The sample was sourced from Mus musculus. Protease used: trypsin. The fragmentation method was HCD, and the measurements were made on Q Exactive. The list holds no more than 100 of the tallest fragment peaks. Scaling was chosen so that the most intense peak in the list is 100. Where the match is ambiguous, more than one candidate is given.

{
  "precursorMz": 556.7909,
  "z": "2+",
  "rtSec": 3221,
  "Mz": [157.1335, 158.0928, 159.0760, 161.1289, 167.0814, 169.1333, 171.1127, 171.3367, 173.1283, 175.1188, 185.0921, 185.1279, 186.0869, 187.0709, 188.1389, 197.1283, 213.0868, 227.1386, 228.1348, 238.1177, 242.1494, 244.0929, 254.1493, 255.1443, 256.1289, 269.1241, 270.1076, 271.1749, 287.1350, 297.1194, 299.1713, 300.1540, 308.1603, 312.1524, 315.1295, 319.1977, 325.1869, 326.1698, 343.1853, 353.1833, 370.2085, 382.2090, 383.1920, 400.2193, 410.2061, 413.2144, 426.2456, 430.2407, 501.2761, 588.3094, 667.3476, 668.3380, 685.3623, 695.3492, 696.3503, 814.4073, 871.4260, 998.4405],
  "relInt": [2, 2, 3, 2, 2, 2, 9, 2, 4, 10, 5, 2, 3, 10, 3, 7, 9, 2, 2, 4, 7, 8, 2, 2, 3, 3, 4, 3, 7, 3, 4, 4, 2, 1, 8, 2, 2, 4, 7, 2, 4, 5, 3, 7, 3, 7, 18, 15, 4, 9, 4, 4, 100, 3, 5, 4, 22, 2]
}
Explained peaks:
y1 +R	175.1188
y4 +PSA	430.2407
y5 +A	501.2761
y6 +S	588.3094
y7 +P	685.3623
y7++	343.1853
y8 +E	814.4073
y9 +G	871.4260
b3 +GAL	242.1494
b4 +G	299.1713
y1-NH3	158.0928
y4-NH3	413.2144
y7-H2O	667.3476
y7-NH3	668.3380
b5-H2O	410.2061
a4	271.1749
int(AL-CO)	157.1335
int(SA)	159.0760
int(PS-H2O)	167.0814
int(LG)	171.1127
int(PS)	185.0921
int(AL)	185.1279
int(GE)	187.0709
int(PSA-H2O)	238.1177
int(PSA)	256.1289
int(LGE)	300.1540
int(PSAP)	353.1833
Best match: GALGEPSAPSAR (confidence 99%)
Modifications: none; Calculated monoisotopic mass: 1111.5622 Da; Mass error: +4.5 ppm; Cleavages seen: 7 of 11; From protein: Centriole, cilia and spindle-associated protein (Ccsap, Q8QZT2); Location: 70-81; Protein's organism: Mus musculus